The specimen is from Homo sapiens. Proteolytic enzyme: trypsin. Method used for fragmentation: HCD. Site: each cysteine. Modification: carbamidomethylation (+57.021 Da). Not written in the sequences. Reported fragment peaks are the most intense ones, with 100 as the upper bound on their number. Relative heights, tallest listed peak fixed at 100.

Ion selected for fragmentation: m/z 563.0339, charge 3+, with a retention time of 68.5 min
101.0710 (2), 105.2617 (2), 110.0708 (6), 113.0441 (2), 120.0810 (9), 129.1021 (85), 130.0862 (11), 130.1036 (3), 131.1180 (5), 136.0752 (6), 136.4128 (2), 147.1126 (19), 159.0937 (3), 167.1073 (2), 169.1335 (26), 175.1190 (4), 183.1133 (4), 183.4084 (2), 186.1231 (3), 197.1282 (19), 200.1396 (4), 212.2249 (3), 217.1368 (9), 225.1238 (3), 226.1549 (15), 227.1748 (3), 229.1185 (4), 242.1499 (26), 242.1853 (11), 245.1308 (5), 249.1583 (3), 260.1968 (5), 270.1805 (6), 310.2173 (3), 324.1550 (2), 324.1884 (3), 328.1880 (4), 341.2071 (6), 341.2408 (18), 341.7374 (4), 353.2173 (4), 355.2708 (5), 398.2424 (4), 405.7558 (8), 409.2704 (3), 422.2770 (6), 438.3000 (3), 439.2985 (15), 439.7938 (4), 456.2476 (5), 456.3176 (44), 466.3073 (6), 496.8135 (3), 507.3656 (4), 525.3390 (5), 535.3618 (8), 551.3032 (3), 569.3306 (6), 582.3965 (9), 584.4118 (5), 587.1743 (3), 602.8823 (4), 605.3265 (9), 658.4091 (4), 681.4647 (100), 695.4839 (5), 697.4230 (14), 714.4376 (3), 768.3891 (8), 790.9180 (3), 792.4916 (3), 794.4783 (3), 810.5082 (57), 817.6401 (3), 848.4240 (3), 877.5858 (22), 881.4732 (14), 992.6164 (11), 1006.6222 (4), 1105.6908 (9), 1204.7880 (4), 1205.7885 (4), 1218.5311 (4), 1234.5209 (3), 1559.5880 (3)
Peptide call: IKLQVLDPVPKPVIK (confidence 99%)
Calculated monoisotopic mass: 1686.0808 Da
Error: -0.5 ppm
Matched intensity: 74%
Cleavages seen: 12 of 14
Source protein: CD48 antigen (CD48, P09326)
Order not shown by the fragments: P8-V9, P12-V13
Ions assigned: 101.07 imm(Q), 129.10 y1-H2O, 130.09 y1-NH3, 130.10 y1-H2O iso1, 147.11 y1, 169.13 b3-H2O^2, 197.13 internal PV, 226.15 internal PK, 229.12 internal LD, 242.15 internal LQ, 242.19 b2, 260.20 y2, 328.19 internal VLD, 341.24 y6^2, 355.27 b3, 405.76 b7^2, 422.28 internal PVPK, 439.30 y8^2, 456.25 internal QVLD, 456.32 y4, 466.31 b4-NH3, 496.81 y9^2, 525.34 y14^3, 535.36 internal PKPVI, 582.40 b5, 584.41 y5, 602.88 y11^2, 658.41 y12-NH3^2, 681.46 y6, 695.48 b6, 792.49 b7-H2O, 810.51 b7, 877.59 y8, 992.62 y9, 1006.62 b9, 1105.69 y10, 1204.79 y11, 1205.79 y11 iso1